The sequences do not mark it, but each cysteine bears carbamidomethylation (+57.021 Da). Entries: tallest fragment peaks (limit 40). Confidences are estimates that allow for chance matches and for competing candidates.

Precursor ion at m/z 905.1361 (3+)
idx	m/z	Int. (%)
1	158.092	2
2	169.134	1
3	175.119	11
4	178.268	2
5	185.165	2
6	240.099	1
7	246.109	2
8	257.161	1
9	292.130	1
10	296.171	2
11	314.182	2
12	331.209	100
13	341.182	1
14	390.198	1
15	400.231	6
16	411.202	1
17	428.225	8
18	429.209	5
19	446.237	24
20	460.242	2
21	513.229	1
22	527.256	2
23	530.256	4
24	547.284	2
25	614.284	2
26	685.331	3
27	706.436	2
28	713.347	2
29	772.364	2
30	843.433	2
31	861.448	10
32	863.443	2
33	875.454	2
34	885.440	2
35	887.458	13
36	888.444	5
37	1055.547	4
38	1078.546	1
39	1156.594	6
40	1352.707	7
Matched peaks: 390.198 = y3+; 527.256 = y4+; 614.284 = y5+; 685.331 = y6+; 772.364 = y7+; 885.440 = y8+; 1055.547 = y10+; 1156.594 = y11+; 1352.707 = y13+; 257.161 = y2-H2O+; 185.165 = a2+
Interpretation: LVQQTILCYQNPVTGLLSASHDQK (prob. 90%)
Elemental formula: C118H193N33O38S
Monoisotopic mass: 2712.3905 Da
Precursor mass error: -1.5 ppm
Explained intensity: 13%
Backbone bonds with an ion: 9 of 23
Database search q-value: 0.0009
Stretches of unproven order: L1-N11, P12-V13, G15-L16, D22-K24

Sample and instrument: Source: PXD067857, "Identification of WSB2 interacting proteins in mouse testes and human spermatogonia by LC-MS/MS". Species in the dataset: Homo sapiens and Mus musculus. Sample details: material: testis lysate; treatment: anti-WSB2 pull-down. The proteins were cleaved with trypsin. Data were collected on Orbitrap Fusion Lumos. These are deconvoluted peaks, so an ion of higher charge, the precursor included, can appear at its 1+ m/z.